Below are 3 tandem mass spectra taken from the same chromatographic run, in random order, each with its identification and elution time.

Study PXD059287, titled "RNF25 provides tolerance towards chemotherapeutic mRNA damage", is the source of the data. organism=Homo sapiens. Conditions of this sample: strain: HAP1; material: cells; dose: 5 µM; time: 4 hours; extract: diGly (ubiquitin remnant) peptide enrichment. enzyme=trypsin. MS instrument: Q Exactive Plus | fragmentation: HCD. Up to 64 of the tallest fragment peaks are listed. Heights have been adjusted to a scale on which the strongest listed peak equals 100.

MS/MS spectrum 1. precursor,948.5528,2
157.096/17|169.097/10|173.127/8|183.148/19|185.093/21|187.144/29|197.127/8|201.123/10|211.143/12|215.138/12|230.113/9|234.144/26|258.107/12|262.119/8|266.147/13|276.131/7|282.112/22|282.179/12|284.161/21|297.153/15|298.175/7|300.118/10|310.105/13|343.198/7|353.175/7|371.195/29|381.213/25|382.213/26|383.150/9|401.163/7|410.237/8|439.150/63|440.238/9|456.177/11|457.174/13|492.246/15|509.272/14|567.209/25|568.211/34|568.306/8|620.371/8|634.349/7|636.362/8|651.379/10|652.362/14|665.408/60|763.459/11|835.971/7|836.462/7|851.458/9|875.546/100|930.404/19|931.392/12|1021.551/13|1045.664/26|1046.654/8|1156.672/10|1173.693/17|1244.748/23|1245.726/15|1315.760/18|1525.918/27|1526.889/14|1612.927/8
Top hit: SPVSPLAAQGIPLPAQLTK(+8), 0.99
Peak identities: a2 = 157.096, internal-PA = 169.097, internal-PL-CO = 183.148, b2 = 185.093, internal-LT-CO = 187.144, internal-PV = 197.127, internal-PL = 211.143, internal-LT = 215.138, b3-H2O = 266.147, internal-PLA = 282.179, b3 = 284.161, internal-PAQ = 297.153, internal-SPL = 298.175, a4 = 343.198, b4 = 371.195, internal-PVSP = 381.213, internal-LPAQ = 410.237, b7-H2O = 634.349, b7 = 652.362, y6 = 665.408, y15++ = 763.459, b9 = 851.458, y8 = 875.546, b11 = 1021.551, y10 = 1045.664, y11-NH3 = 1156.672, y11 = 1173.693, y12 = 1244.748, y13 = 1315.760, y15 = 1525.918, y16 = 1612.927
Elution time: 71.3 minutes

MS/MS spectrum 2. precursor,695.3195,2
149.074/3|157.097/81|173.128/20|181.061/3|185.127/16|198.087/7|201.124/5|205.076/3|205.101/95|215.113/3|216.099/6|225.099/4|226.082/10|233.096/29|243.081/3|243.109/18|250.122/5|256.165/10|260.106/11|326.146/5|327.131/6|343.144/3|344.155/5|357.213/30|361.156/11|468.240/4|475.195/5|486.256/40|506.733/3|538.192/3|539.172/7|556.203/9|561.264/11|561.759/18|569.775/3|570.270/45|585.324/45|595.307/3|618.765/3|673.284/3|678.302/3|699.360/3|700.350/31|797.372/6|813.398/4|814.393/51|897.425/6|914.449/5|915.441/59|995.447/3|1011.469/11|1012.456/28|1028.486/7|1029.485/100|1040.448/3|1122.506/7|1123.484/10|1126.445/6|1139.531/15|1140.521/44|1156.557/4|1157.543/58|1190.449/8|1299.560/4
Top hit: TMQNTNDVETAR(+10), 0.99
Peak identities: y1 = 185.127, internal-NT-H2O = 198.087, a2 = 205.101, internal-QN-CO = 215.113, internal-NT = 216.099, b2 = 233.096, internal-QN = 243.109, y2 = 256.165, internal-MQ = 260.106, internal-QNT-H2O = 326.146, b3-H2O = 343.144, internal-QNT = 344.155, y3 = 357.213, b3 = 361.156, y4-H2O = 468.240, b4 = 475.195, y4 = 486.256, y9-NH3++ = 506.733, y10-H2O++ = 570.270, y5 = 585.324, y6 = 700.350, y7-NH3 = 797.372, y7 = 814.393, y8-H2O = 897.425, y8 = 915.441, y9-H2O = 1011.469, y9-NH3 = 1012.456, y9 = 1029.485, y10-H2O = 1139.531, y10-NH3 = 1140.521, y10 = 1157.543
Elution time: 22.4 minutes

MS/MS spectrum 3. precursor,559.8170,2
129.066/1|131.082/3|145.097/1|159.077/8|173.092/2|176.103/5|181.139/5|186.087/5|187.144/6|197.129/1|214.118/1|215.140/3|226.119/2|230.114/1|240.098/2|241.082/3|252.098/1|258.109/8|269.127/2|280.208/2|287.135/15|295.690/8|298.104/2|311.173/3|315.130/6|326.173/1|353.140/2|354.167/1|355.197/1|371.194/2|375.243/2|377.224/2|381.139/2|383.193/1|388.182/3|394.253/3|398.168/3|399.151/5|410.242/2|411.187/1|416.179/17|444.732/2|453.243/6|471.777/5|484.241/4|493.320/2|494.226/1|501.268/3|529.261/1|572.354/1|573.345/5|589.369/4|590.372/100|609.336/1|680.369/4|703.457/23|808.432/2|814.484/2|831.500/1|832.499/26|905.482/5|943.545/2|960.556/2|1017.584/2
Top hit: TGQEIPVNVR(+6), 0.99
Peak identities: a2 = 131.082, b2 = 159.077, y1 = 181.139, internal-GQ = 186.087, internal-PV = 197.129, internal-VN = 214.118, internal-QE-CO = 230.114, internal-QE-H2O = 240.098, internal-QE = 258.109, b3-H2O = 269.127, y2 = 280.208, b3 = 287.135, y5++ = 295.690, internal-PVN = 311.173, internal-GQE = 315.130, internal-QEI = 371.194, y3-NH3 = 377.224, a4 = 388.182, y3 = 394.253, b4-H2O = 398.168, b4-NH3 = 399.151, internal-PVNV = 410.242, b4 = 416.179, y8-H2O++ = 471.777, y4 = 493.320, a5 = 501.268, b5 = 529.261, y5-NH3 = 573.345, y5 = 590.372, y6 = 703.457, y7-H2O = 814.484, y7 = 832.499, y8 = 960.556, y9 = 1017.584
Elution time: 38.0 minutes